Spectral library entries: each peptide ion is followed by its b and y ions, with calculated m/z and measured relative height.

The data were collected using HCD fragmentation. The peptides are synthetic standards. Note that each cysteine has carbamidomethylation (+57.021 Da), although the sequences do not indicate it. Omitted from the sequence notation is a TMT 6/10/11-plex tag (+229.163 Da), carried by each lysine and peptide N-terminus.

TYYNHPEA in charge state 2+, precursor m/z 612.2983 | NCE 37
219.098 8 y2
316.150 74 y3
331.218 11 b1
453.209 3 y4
454.727 14 b5²⁺
494.281 21 b2
503.253 3 b6²⁺
567.775 6 b7²⁺
657.345 31 b3
771.387 100 b4
908.446 25 b5

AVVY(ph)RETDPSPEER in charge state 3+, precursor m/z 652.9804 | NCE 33
175.119 13 y1
301.207 4 b1
304.162 22 y2
357.674 2 y6²⁺
400.276 2 b2
449.741 2 b5²⁺
499.344 3 b3
514.262 2 b6²⁺
530.257 3 y4
564.786 2 b7²⁺
622.300 100 b8²⁺
714.342 69 y6
827.390 7 b12²⁺
829.369 4 y7
891.911 3 b13²⁺

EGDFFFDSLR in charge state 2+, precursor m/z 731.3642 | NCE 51
175.119 61 y1
288.203 6 y2
359.213 12 b1
375.235 28 y3
416.234 7 b2
490.262 2 y4
531.261 100 b3
678.330 22 b4
825.398 6 b5
931.467 2 y7
1087.493 1 b7

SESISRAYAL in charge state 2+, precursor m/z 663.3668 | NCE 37
132.102 21 y1
203.139 41 y2
317.202 37 b1
366.202 5 y3
437.239 5 y4
445.251 100 b6²⁺
446.245 49 b2
480.769 25 b7²⁺
533.277 55 b3
562.301 47 b8²⁺
593.341 8 y5
597.819 57 b9²⁺
646.361 98 b4
680.373 17 y6
733.393 29 b5
793.457 10 y7
880.489 40 y8
889.494 2 b6
960.531 2 b7
1009.531 22 y9
1123.594 3 b8

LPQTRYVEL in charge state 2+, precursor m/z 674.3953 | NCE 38
132.102 3 y1
261.145 3 y2
343.254 100 b1
413.261 22 b5²⁺
440.307 2 b2
494.793 6 b6²⁺
503.272 4 y8²⁺
544.327 8 b7²⁺
568.366 20 b3
608.848 17 b8²⁺
669.413 6 b4
679.377 3 y5
780.425 4 y6
908.484 3 y7
1005.536 89 y8

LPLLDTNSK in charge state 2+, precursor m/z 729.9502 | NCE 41
343.254 100 b1
376.276 25 y1
440.307 11 b2
463.308 29 y2
553.391 17 b3
558.827 1 y8²⁺
577.351 21 y3
666.475 5 b4
678.398 49 y4
781.502 14 b5
793.425 26 y5
882.550 2 b6
906.509 19 y6
996.593 2 b7
1019.593 7 y7
1116.646 37 y8

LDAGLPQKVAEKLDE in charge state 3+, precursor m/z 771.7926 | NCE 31
343.254 20 b1
458.281 100 b2
641.400 13 b8²⁺
690.934 7 b9²⁺
699.424 13 b5
807.977 20 y10²⁺
928.548 80 y13²⁺
986.062 13 y14²⁺

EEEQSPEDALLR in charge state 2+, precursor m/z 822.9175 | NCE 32
175.119 42 y1
288.203 4 y2
359.213 22 b1
401.287 4 y3
472.324 100 y4
488.255 22 b2
587.351 15 y5
617.298 26 b3
716.394 1 y6
745.357 31 b4
813.446 21 y7
832.389 47 b5
900.479 16 y8
929.441 1 b6
1028.537 15 y9
1058.484 12 b7
1157.580 15 y10
1173.511 57 b8
1244.548 20 b9
1286.622 18 y11
1357.632 15 b10
1470.716 15 b11

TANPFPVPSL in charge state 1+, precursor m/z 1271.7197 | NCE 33
219.134 2 y2
316.187 39 y3
331.218 14 b1
402.255 25 b2
415.255 1 y4
512.308 11 y5
516.298 100 b3
613.351 31 b4
659.376 2 y6
756.429 9 y7
760.419 100 b5
857.472 13 b6
956.540 45 b7
1140.625 3 b9

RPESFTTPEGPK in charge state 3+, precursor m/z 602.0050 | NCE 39
193.639 2 b1²⁺
237.168 17 y2²⁺
265.679 2 y3²⁺
306.687 11 b3²⁺
350.203 10 b4²⁺
376.276 35 y1
378.726 32 y5²⁺
386.271 15 b1
423.737 10 b5²⁺
429.250 3 y6²⁺
473.328 47 y2
474.261 28 b6²⁺
479.774 3 y7²⁺
524.785 24 b7²⁺
530.350 100 y3
573.311 2 b8²⁺
612.367 4 b3
637.833 9 b9²⁺
659.393 35 y4
666.343 3 b10²⁺
699.399 2 b4
756.445 52 y5
846.467 5 b5
857.493 4 y6
947.515 5 b6
958.541 2 y7
1048.562 6 b7
1274.658 1 b9
1331.679 1 b10

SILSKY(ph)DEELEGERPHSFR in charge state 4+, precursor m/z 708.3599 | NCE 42
175.119 100 y1
273.643 8 y4²⁺
317.202 52 b1
400.220 29 y6²⁺
409.219 26 y3
430.286 55 b2
493.252 60 y8²⁺
494.334 20 b5²⁺
543.370 39 b3
546.278 20 y4
557.773 5 y9²⁺
614.315 29 y10²⁺
615.849 7 b6²⁺
630.402 14 b4
643.331 87 y5
673.362 35 b7²⁺
678.836 10 y11²⁺
730.036 6 b14³⁺
734.346 14 y15³⁺
737.883 18 b8²⁺
743.358 29 y12²⁺
802.405 25 b9²⁺
923.468 5 b11²⁺
985.496 8 y8
1211.606 12 b16²⁺